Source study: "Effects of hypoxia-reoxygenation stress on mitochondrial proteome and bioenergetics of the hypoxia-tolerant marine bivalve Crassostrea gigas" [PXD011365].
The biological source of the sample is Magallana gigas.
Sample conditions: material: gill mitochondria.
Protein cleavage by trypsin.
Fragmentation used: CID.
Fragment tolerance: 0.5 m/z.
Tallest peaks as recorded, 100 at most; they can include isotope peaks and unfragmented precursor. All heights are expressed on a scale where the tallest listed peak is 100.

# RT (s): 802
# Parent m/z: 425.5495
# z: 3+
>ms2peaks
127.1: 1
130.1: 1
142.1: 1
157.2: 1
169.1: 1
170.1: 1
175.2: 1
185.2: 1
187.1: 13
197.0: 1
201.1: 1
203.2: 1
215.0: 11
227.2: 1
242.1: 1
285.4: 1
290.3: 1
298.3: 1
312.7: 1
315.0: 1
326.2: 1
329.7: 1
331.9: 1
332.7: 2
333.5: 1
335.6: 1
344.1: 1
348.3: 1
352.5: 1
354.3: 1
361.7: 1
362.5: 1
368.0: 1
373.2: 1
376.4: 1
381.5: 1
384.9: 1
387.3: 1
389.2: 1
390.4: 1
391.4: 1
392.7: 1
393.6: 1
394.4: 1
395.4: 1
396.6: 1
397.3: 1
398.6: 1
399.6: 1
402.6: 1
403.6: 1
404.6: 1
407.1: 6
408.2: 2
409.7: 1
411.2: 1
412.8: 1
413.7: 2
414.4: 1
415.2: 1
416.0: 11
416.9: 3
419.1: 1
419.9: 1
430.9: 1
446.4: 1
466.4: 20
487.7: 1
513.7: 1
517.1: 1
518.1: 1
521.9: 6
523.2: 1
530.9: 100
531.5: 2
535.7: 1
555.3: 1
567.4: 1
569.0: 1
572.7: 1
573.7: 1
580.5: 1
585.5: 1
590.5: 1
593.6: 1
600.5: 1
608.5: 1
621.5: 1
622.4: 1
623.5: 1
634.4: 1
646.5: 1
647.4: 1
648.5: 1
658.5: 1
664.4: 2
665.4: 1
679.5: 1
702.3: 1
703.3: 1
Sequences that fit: {"DVEASDNIQKR": 0.99}
Mods: none; Monoisotopic mass: 1273.6262 Da; Precursor mass error: +0.3 ppm; Backbone bonds with an ion: 2 of 10; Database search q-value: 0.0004; Observed mass: 1273.627 Da; Residues the ladder does not order: D1-V2, A4-R11
Marked peaks:
466.4 → y8++
530.9 → y9++
215.0 → b2
521.9 → y9-H2O++
187.1 → a2